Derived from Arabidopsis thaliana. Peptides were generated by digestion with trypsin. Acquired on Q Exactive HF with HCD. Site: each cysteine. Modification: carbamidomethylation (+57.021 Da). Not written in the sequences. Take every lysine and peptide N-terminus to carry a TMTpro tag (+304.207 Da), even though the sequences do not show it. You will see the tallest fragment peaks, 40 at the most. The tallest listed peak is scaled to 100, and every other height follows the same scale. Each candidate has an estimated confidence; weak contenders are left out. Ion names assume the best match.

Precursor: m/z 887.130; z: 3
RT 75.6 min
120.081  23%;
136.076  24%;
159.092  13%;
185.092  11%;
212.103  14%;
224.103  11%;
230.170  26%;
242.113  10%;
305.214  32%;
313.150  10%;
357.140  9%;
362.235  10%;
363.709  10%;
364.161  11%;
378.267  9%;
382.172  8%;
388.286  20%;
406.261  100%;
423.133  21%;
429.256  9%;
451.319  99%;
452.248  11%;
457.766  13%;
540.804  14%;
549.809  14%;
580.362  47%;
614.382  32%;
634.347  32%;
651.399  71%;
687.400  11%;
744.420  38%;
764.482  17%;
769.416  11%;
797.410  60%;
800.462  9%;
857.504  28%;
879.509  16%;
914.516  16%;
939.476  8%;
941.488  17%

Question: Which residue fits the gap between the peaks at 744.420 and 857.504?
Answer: The match is leucine or isoleucine (L/I): gap 113.084, residue mass 113.084.

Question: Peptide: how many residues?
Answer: 19 amino acid residues.

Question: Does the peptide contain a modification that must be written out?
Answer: Modifications to report: none.

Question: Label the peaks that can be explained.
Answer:
- F immonium, 120.081
- int(PS), 185.092
- int(PSG-H2O), 224.103
- int(PSG), 242.113
- whole tag, 305.214
- a1, 378.267
- b1, 406.261
- int(CFD), 423.133
- y1, 451.319
- int(PPSGI), 452.248
- y2, 580.362
- y3, 651.399
- b4, 687.400
- b5, 744.420
- y4, 764.482
- b6, 857.504
- y5, 879.509

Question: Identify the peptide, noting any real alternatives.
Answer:
  TPPSGIGTTLDECFDIAEK: 99%

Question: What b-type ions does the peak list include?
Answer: b1, b4, b5 and b6.